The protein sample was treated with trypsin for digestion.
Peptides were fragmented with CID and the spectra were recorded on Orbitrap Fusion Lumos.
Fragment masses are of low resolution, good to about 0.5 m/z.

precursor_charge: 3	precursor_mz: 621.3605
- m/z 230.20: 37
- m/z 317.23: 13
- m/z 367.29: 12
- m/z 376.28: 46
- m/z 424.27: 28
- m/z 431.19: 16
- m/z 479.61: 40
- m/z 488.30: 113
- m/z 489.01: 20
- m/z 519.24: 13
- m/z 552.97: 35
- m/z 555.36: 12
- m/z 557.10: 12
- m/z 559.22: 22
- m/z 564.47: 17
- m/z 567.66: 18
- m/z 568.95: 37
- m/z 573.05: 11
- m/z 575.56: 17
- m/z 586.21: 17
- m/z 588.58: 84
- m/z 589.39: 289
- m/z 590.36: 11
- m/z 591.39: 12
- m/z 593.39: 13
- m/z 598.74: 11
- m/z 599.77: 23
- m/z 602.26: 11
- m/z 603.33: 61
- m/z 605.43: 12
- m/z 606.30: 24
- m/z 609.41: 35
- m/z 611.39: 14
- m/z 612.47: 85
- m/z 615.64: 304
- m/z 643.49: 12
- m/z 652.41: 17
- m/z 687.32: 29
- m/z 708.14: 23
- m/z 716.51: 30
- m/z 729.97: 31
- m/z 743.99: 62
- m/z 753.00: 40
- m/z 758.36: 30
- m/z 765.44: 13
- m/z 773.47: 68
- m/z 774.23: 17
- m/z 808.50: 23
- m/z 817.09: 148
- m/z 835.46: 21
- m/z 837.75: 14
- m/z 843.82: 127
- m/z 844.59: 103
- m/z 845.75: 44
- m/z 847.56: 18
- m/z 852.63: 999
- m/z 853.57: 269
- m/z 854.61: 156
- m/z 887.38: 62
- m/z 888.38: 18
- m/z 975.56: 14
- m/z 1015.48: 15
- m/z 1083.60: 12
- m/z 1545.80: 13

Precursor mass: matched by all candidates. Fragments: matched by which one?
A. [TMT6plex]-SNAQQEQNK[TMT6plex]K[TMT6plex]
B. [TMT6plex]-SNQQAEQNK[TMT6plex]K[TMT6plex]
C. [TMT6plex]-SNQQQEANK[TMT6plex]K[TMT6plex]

The answer is B. The b and y ion matches total 16 for A, 20 for B and 15 for C.

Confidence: 0.99
Assignments:
y1 376.28
y3^2+ 424.27
y4^2+ 488.30
y5^2+ 552.97
b3 559.22
y6^2+ 588.58
precursor-H2O^3+ 615.64
b4 687.32
b9^2+ 743.99
b5 758.36
y9^2+ 773.47
b6 887.38
b6 M+1 888.38
b7 1015.48